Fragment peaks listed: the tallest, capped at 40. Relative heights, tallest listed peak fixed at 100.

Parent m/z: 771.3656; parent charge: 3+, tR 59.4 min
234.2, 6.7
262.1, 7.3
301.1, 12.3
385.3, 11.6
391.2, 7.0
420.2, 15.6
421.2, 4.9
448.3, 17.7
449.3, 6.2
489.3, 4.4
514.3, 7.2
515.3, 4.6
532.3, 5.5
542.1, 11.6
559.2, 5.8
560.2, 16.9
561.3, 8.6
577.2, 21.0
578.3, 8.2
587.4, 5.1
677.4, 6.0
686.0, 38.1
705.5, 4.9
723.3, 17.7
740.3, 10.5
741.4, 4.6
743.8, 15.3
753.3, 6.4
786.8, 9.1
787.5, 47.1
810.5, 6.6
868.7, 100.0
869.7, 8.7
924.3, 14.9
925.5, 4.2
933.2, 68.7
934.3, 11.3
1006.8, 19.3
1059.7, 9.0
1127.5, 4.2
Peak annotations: y_5 (587.4) | y_10 (1059.7) | y_13++ (686.0) | y_14++ (743.8) | y_15++ (786.8) | y_16++ (868.7) | y_17++ (933.2) | y_18++ (1006.8) | b_3 (301.1) | b_4 (448.3) | b_5 (577.2) | b_6 (740.3) | b_5-H2O (559.2) | b_5-NH3 (560.2) | b_6-NH3 (723.3) | b_8-H2O (924.3) | a_4 (420.2) | b_4 13C (449.3) | b_5 13C (578.3) | b_6 13C (741.4) | b_8-H2O 13C (925.5)
Shortlist:
  ADNFEYSDPVDGSISKNQGLR [fairly high]
Mods: none | Chemical formula: C98H150N28O37 | Precursor mass error: +1.4 ppm | Intensity explained: 71% | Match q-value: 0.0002 | Observed mass: 2311.075 Da | Order taken from the database: A1-N3, P9-D11, G12-K16, N17-R21

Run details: The six runs appear to be processed protein search outputs from a series of related acquisitions on one instrument. Digest: trypsin. Low-resolution MS/MS; allow 0.5 m/z on fragment masses.